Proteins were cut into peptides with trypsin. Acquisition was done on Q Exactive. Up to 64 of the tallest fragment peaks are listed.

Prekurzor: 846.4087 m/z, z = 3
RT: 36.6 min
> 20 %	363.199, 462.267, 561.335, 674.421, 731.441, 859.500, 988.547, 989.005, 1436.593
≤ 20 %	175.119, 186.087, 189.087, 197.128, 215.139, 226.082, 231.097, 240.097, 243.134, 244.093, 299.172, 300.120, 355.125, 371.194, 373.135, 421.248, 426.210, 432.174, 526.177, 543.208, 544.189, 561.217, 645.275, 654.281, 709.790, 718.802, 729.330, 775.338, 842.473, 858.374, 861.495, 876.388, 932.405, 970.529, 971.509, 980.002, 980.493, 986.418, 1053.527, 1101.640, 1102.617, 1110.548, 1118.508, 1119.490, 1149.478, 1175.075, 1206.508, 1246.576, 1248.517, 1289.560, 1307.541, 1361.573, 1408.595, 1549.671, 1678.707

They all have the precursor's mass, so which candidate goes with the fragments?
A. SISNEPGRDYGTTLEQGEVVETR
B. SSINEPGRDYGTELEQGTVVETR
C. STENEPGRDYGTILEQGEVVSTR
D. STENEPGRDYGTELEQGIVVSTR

(D)

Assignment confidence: near certain
Ions assigned: 731.441 y7+; 859.500 y8+; 561.335 y5+; 989.005 y18++; 988.547 y9+; 363.199 y3+; 462.267 y4+; 1436.593 b13+; 674.421 y6+; 1101.640 y10+; 561.217 b5+; 244.093 EN internal; 842.473 y8-NH3+; 421.248 y8-H2O++; 1110.548 y20++; 1678.707 b15+; 300.120 b3-H2O+; 189.087 b2+; 1175.075 y21++; 980.493 y18-NH3++; 175.119 y1+; 1549.671 b14+; 718.802 b13++; 243.134 EL internal; 1307.541 b12+; 971.509 y9-NH3+; 226.082 EN-H2O internal; 215.139 EL-CO internal; 980.002 y18-H2O++; 709.790 b13-H2O++; 645.275 b12-H2O++; 970.529 y9-H2O+; 1206.508 b11+; 1149.478 b10+; 543.208 b5-H2O+; 986.418 b9+; 932.405 b17++; 654.281 b12++; 373.135 ENE internal; 1408.595 a13+; 1053.527 y19++; 426.210 PGRD internal; 432.174 b4+; 231.097 TE internal; 544.189 b5-NH3+; 355.125 ENE-H2O internal; 299.172 QGI internal; 186.087 QG internal; 775.338 b14++; 371.194 LEQ internal